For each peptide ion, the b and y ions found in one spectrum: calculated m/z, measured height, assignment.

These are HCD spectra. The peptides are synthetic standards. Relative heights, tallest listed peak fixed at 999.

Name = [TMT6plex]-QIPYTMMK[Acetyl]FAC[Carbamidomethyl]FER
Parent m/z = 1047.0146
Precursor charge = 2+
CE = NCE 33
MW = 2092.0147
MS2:
ion 175.119: 120 = y1,
ion 358.229: 999 = b1,
ion 451.230: 20 = y3,
ion 471.313: 899 = b2,
ion 611.261: 20 = y4,
ion 632.835: 40 = b8++,
ion 682.298: 30 = y5,
ion 731.429: 30 = b4,
ion 811.862: 20 = y12++,
ion 829.366: 40 = y6,
ion 832.477: 50 = b5,
ion 963.517: 30 = b6,
ion 999.472: 40 = y7,
ion 1094.558: 30 = b7,
ion 1130.512: 40 = y8,
ion 1261.553: 40 = y9,
ion 1264.663: 40 = b8,
ion 1362.600: 40 = y10,
ion 1411.732: 20 = b9,
ion 1525.664: 30 = y11,
ion 1622.716: 490 = y12,
ion 1735.800: 60 = y13

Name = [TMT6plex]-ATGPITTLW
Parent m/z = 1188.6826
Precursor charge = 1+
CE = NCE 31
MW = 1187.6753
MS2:
ion 205.097: 30 = y1,
ion 301.207: 350 = b1,
ion 318.181: 40 = y2,
ion 402.255: 460 = b2,
ion 459.276: 529 = b3,
ion 520.277: 20 = y4,
ion 556.329: 160 = b4,
ion 669.413: 969 = b5,
ion 730.413: 50 = y6,
ion 770.461: 879 = b6,
ion 787.435: 20 = y7,
ion 871.509: 999 = b7,
ion 888.483: 50 = y8,
ion 984.593: 719 = b8

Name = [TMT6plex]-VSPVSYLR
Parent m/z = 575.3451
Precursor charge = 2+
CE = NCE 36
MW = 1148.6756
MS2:
ion 175.119: 999 = y1,
ion 288.203: 60 = y2,
ion 329.239: 559 = b1,
ion 416.271: 500 = b2,
ion 451.266: 50 = y3,
ion 538.298: 70 = y4,
ion 612.392: 370 = b4,
ion 637.367: 20 = y5,
ion 699.424: 759 = b5,
ion 734.420: 400 = y6,
ion 821.452: 899 = y7,
ion 862.487: 589 = b6,
ion 975.571: 260 = b7

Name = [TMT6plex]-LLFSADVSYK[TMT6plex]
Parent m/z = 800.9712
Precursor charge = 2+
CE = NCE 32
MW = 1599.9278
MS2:
ion 343.254: 999 = b1,
ion 376.276: 256 = y1,
ion 456.338: 418 = b2,
ion 539.339: 93 = y2,
ion 603.407: 232 = b3,
ion 626.371: 209 = y3,
ion 690.439: 139 = b4,
ion 725.440: 372 = y4,
ion 761.476: 70 = b5,
ion 840.466: 116 = y5,
ion 876.503: 349 = b6,
ion 911.504: 139 = y6,
ion 975.571: 116 = b7,
ion 998.536: 232 = y7,
ion 1062.603: 93 = b8,
ion 1145.604: 256 = y8,
ion 1225.667: 46 = b9,
ion 1258.688: 279 = y9

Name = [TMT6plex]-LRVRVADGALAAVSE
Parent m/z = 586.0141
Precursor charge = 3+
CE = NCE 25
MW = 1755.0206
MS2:
ion 148.060: 174 = y1,
ion 235.092: 739 = y2,
ion 334.161: 43 = y3,
ion 520.332: 130 = b7++,
ion 640.904: 43 = b10++,
ion 676.422: 130 = b11++,
ion 711.941: 782 = b12++,
ion 761.475: 999 = b13++,
ion 804.991: 174 = b14++

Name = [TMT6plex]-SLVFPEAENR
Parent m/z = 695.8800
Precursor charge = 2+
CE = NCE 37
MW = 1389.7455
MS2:
ion 175.119: 999 = y1,
ion 289.162: 539 = y2,
ion 317.202: 849 = b1,
ion 418.204: 50 = y3,
ion 430.286: 859 = b2,
ion 489.242: 440 = y4,
ion 529.355: 999 = b3,
ion 618.284: 20 = y5,
ion 676.423: 899 = b4,
ion 715.337: 420 = y6,
ion 773.476: 30 = b5,
ion 862.405: 340 = y7,
ion 902.518: 220 = b6,
ion 973.556: 80 = b7,
ion 1102.598: 90 = b8,
ion 1216.641: 210 = b9

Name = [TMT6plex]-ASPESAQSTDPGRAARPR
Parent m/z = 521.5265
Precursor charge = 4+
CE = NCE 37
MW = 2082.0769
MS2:
ion 175.119: 20 = y1,
ion 272.172: 30 = y2,
ion 294.179: 240 = y8+++,
ion 301.207: 40 = b1,
ion 388.239: 410 = b2,
ion 395.215: 20 = y11+++,
ion 437.901: 20 = y12+++,
ion 440.765: 999 = y8++,
ion 461.580: 20 = y13+++,
ion 490.590: 20 = y14+++,
ion 498.278: 10 = y9++,
ion 548.802: 60 = y10++,
ion 592.318: 330 = y11++,
ion 614.335: 330 = b4,
ion 656.347: 200 = y12++,
ion 691.866: 80 = y13++,
ion 701.367: 230 = b5,
ion 735.382: 80 = y14++,
ion 772.404: 110 = b6,
ion 799.903: 10 = y15++,
ion 900.462: 10 = b7,
ion 1203.569: 20 = b10

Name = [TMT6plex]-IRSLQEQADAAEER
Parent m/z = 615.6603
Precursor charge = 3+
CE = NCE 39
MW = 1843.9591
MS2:
ion 175.119: 470 = y1,
ion 250.181: 80 = b2++,
ion 293.697: 60 = b3++,
ion 304.162: 629 = y2,
ion 343.254: 40 = b1,
ion 350.239: 40 = b4++,
ion 414.269: 120 = b5++,
ion 433.204: 50 = y3,
ion 478.790: 240 = b6++,
ion 499.355: 10 = b2,
ion 504.241: 110 = y4,
ion 542.819: 260 = b7++,
ion 575.278: 529 = y5,
ion 578.338: 110 = b8++,
ion 635.851: 999 = b9++,
ion 671.370: 370 = b10++,
ion 690.305: 200 = y6,
ion 699.471: 40 = b4,
ion 706.888: 190 = b11++,
ion 751.863: 20 = y13++,
ion 761.342: 200 = y7,
ion 771.410: 160 = b12++,
ion 835.931: 70 = b13++,
ion 889.401: 110 = y8,
ion 956.573: 40 = b6,
ion 1018.444: 50 = y9,
ion 1084.631: 20 = b7,
ion 1146.502: 20 = y10,
ion 1259.586: 10 = y11,
ion 1270.695: 20 = b9

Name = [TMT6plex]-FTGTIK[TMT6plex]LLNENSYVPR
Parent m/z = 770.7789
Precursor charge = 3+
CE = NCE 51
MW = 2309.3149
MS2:
ion 175.119: 940 = y1,
ion 272.172: 999 = y2,
ion 311.171: 12 = y5++,
ion 371.240: 129 = y3,
ion 377.239: 588 = b1,
ion 478.286: 200 = b2,
ion 534.303: 118 = y4,
ion 535.308: 270 = b3,
ion 553.852: 458 = b6++,
ion 610.394: 165 = b7++,
ion 621.336: 118 = y5,
ion 636.355: 470 = b4,
ion 666.936: 47 = b8++,
ion 723.958: 71 = b9++,
ion 735.378: 106 = y6,
ion 749.440: 188 = b5,
ion 788.479: 24 = b10++,
ion 845.501: 24 = b11++,
ion 864.421: 24 = y7,
ion 978.464: 24 = y8,
ion 1091.548: 35 = y9,
ion 1204.632: 12 = y10

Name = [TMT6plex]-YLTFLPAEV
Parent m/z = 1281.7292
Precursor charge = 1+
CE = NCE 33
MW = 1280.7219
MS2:
ion 247.129: 10 = y2,
ion 393.234: 260 = b1,
ion 415.219: 100 = y4,
ion 506.318: 280 = b2,
ion 528.303: 20 = y5,
ion 607.365: 609 = b3,
ion 754.434: 999 = b4,
ion 867.518: 769 = b5,
ion 964.570: 20 = b6,
ion 1035.608: 30 = b7,
ion 1164.650: 30 = b8

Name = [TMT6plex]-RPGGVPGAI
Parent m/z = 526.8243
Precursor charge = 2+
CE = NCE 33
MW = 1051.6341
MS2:
ion 132.102: 180 = y1,
ion 203.139: 170 = y2,
ion 260.160: 50 = y3,
ion 299.187: 60 = b4++,
ion 348.721: 290 = b5++,
ion 357.213: 999 = y4,
ion 386.271: 170 = b1,
ion 397.248: 220 = b6++,
ion 425.758: 410 = b7++,
ion 456.282: 20 = y5,
ion 461.277: 899 = b8++,
ion 540.346: 10 = b3,
ion 597.367: 50 = b4,
ion 667.377: 50 = y8,
ion 696.435: 420 = b5,
ion 850.510: 90 = b7,
ion 921.547: 100 = b8